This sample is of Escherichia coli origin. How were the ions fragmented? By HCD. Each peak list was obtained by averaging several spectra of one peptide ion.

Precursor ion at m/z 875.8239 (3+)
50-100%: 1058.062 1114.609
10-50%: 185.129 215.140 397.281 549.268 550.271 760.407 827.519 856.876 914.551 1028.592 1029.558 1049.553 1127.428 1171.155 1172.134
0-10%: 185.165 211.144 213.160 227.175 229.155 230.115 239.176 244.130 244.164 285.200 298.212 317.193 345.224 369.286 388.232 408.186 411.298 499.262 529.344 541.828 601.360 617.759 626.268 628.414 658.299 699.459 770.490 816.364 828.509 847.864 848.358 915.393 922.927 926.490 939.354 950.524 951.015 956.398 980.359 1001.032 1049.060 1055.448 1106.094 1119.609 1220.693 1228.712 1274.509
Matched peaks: 345.224 (y_3+), 529.344 (y_5+), 628.414 (y_6+), 699.459 (y_7+), 770.490 (y_8+), 827.519 (y_9+), 914.551 (y_10+), 1028.592 (y_11+), 1228.712 (y_13+), 951.015 (y_19++), 185.129 (b_2+), 397.281 (b_4+), 1049.060 (b_22++), 1049.553 (y_22-H2O++), 1106.094 (y_23-H2O++), 369.286 (a_4+), 828.509 (y_9+ M+1)
Candidates, best first:
1. IAVLLGGTSAER[Deamidated]EVSLNSGAAVLAGLR (tentative, 60%)
2. IAVLLGGTSAEREVSLN[Deamidated]SGAAVLAGLR (speculative, 30%)
Positional isomers that this scan does not fully resolve.
Source protein: D-alanine--D-alanine ligase B (ddlB, P07862)
Residues: 5-31
Protein's organism: Escherichia coli